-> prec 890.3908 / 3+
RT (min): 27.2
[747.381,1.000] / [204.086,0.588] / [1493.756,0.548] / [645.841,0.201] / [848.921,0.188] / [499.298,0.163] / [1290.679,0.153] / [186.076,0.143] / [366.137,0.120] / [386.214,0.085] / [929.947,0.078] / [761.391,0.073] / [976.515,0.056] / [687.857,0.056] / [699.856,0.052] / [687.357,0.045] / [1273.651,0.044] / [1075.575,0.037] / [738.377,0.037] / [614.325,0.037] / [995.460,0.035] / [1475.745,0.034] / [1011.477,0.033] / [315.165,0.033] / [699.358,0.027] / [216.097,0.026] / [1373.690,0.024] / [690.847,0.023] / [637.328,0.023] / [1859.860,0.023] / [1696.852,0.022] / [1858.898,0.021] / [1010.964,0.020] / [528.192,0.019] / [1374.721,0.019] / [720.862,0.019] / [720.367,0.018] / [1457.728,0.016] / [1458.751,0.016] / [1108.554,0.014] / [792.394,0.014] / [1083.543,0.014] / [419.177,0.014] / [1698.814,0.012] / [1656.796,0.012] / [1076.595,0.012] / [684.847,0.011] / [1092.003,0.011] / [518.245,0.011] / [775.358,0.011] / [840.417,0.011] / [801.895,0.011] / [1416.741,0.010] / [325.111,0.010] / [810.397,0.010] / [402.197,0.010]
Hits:
* TN[+1378.4757]VSKFDLPNR - very likely
Elemental formula: C108H177N19O58
Calculated monoisotopic mass: 2668.1485 Da
Measured neutral mass: 2668.151 Da
Annotated peaks:
* 186.076 = HexNAc-H2O
* 204.086 = HexNAc
* 216.097 = b2
* 315.165 = b3
* 366.137 = HexHexNAc
* 386.214 = y3
* 402.197 = b4
* 499.298 = y4
* 528.192 = Hex2HexNAc
* 614.325 = y5
* 645.841 = Y0^2+
* 747.381 = Y1^2+
* 761.391 = y6
* 775.358 = b7-NH3
* 792.394 = b7
* 848.921 = Y2^2+
* 929.947 = Y3^2+
* 976.515 = y8
* 1010.964 = Y4^2+
* 1075.575 = y9
* 1092.003 = Y5^2+
* 1290.679 = Y0
* 1493.756 = Y1
* 1858.898 = Y3

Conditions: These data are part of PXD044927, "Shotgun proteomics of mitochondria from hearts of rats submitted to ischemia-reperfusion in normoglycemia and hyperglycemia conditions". The specimen is from Rattus norvegicus. Conditions of this sample: material: cardiac mitochondria; treatment: ex vivo ischemia-reperfusion; medium: hyperglycemic Krebs-Henseleit buffer. Peptides were generated by digestion with trypsin. Recorded on Q Exactive HF.